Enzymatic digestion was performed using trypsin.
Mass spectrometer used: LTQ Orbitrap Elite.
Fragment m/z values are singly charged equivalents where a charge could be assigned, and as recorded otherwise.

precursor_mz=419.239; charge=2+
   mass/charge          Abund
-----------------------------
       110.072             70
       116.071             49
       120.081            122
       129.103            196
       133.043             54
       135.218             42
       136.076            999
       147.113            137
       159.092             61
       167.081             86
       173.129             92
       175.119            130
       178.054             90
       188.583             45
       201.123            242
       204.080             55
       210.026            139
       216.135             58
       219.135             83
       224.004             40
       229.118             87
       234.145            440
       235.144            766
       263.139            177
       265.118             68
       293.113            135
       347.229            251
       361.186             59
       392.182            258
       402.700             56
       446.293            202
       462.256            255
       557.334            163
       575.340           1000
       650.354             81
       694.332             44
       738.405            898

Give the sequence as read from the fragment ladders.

The precursor m/z of 419.239 at charge 2+ translates to a neutral mass of 836.463 Da.

y ladder, starting at 19.018 for water plus a proton, read from the C-terminus:
y1 147.113: +128.095 = K
y2 234.145: +87.032 = S
y3 347.229: +113.084 = L/I
y4 446.293: +99.064 = V
y5 575.340: +129.047 = E
y6 738.405: +163.065 = Y
From the last y ion to the whole peptide (MH+): 99.07 = V

b series from the N-terminal end, starting value H+ (1.007):
b2 263.139: +262.132 = a gap consistent with V + Y
b3 392.182: +129.043 = E

Answer: the peptide is VYEVISK, with calculated mass 836.464 Da. The ladders do not distinguish L from I.

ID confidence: 99%
Fragment assignments: 129.103: y1-H2O, 136.076: Y immonium, 147.113: y1, 173.129: internal-IS-CO, 201.123: internal-IS, 216.135: y2-H2O, 229.118: internal-EV, 234.145: y2, 235.144: a2, 263.139: b2, 265.118: internal-YE-CO, 293.113: internal-YE, 347.229: y3, 392.182: b3, 446.293: y4, 557.334: y5-H2O, 575.340: y5, 738.405: y6